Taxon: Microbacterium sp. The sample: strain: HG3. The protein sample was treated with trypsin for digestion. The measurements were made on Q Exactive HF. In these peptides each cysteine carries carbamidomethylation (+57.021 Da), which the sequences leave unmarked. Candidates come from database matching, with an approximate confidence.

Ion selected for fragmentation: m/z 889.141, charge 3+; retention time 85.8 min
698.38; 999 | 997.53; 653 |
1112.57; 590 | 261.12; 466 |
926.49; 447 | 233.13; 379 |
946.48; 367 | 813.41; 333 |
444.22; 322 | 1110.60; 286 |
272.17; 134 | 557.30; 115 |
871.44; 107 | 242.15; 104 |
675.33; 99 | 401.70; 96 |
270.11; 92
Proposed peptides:
#1 KAQSAGSSPLGGAPAFQLAIDPESLPR, probable, 90%
Mods: none
Theoretical neutral mass: 2664.3871 Da
Bonds covered: 7 of 26
Measured neutral mass: 2664.401 Da
Marked peaks:
- y6, 698.38
- y9, 997.53
- b13, 1112.57
- y8, 926.49
- y7, 813.41
- int(PAFQ), 444.22
- y10, 1110.60
- y2, 272.17
- int(PAFQL), 557.30
- int(QL), 242.15